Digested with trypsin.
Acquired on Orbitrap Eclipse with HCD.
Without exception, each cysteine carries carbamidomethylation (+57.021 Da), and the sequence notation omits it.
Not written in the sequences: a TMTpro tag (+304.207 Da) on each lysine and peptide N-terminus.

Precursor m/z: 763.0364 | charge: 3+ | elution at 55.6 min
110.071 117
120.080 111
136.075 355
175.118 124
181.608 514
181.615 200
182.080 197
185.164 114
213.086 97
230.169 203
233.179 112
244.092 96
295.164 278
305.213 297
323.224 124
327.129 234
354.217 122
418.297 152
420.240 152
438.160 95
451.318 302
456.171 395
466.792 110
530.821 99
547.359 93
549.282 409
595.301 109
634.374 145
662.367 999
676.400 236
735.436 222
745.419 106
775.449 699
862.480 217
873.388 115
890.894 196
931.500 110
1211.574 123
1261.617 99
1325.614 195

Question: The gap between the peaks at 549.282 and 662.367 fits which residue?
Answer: Gap of 113.085 observed, consistent with residue mass 113.084 for leucine or isoleucine (L/I).

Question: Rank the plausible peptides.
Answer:
1) DEIISSM(+15.99)DNPDNEIVLY (near certain)

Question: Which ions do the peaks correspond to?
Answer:
m/z 182.08: y1
m/z 295.16: y2
m/z 420.24: b1
m/z 549.28: b2
m/z 662.37: b3
m/z 775.45: b4
m/z 862.48: b5
m/z 1211.57: b8
m/z 1325.61: b9
m/z 931.50: b6-H2O
m/z 1261.62: b9-CH4SO
m/z 634.37: a3
m/z 213.09: int. PD
m/z 244.09: int. NE
m/z 327.13: int. DNP
m/z 456.17: int. PDNE
m/z 136.08: imm Y
m/z 305.21: tag ion

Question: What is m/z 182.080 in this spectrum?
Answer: The ion observed at m/z 182.080 is y1. It represents the last residue (Y), charge 1+.

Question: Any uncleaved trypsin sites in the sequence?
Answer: No missed sites.